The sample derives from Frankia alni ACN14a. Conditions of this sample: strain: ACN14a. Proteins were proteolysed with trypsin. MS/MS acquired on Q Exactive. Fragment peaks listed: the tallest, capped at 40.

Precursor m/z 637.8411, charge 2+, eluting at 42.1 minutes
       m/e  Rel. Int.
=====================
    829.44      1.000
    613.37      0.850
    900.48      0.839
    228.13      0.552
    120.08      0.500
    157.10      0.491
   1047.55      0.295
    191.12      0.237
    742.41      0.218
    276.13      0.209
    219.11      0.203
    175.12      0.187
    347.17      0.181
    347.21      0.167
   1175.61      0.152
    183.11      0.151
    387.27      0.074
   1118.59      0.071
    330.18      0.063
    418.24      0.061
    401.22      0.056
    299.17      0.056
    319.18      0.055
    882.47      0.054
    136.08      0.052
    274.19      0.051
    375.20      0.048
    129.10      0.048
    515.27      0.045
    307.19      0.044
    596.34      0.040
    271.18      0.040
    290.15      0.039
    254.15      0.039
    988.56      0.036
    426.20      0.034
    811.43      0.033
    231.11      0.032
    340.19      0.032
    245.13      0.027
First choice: VGAFASEPELVR, almost certain, 99%
PTMs: none
Molecular formula: C57H91N15O18
Calculated mass: 1273.6667 Da
Precursor error: +0.8 ppm
From protein: Aminopyrimidine aminohydrolase (FRAAL1555, Q0RQG4)
Location: 200-211
Precursor neutral mass: 1273.668 Da
Residues the ladder does not order: P8-E9
Fragment assignments: 829.44: y7, 613.37: y5, 900.48: y8, 228.13: b3, 120.08: imm. F, 157.10: b2, 1047.55: y9, 191.12: internal AF-CO, 742.41: y6, 276.13: internal GAF, 219.11: internal AF, 175.12: y1, 347.17: internal GAFA, 347.21: a4, 1175.61: y11, 387.27: y3, 1118.59: y10, 882.47: y8-H2O, 274.19: y2, 375.20: b4, 129.10: a2, 596.34: y5-NH3, 290.15: internal AFA, 811.43: y7-H2O, 340.19: internal PEL